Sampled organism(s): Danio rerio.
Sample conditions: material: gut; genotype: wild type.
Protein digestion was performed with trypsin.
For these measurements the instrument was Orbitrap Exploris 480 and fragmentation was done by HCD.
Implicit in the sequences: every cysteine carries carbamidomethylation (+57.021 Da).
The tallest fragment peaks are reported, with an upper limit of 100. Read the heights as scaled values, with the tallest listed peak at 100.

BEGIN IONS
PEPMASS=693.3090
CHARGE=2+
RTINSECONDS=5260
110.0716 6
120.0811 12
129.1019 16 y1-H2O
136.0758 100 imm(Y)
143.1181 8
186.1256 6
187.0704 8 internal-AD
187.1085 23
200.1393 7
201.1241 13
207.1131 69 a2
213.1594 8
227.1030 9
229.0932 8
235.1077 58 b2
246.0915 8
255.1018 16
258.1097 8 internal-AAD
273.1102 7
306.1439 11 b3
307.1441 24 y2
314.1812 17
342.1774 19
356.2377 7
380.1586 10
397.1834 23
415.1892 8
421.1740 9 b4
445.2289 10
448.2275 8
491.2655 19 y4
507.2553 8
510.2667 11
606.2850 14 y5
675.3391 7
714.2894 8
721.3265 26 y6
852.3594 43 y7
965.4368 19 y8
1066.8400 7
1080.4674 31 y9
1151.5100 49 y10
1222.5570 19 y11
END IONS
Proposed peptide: YAADLMDDALCK
Posterior probability: 99%
Modified residues: only the fixed ones; Precursor mass error: +2.3 ppm; Explained intensity: 66%; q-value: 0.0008; Protein match: Acyl-coenzyme A oxidase (acoxl, A0A8N7T877); Residues: 353-364; Organism: Danio rerio; Measured neutral mass: 1384.603 Da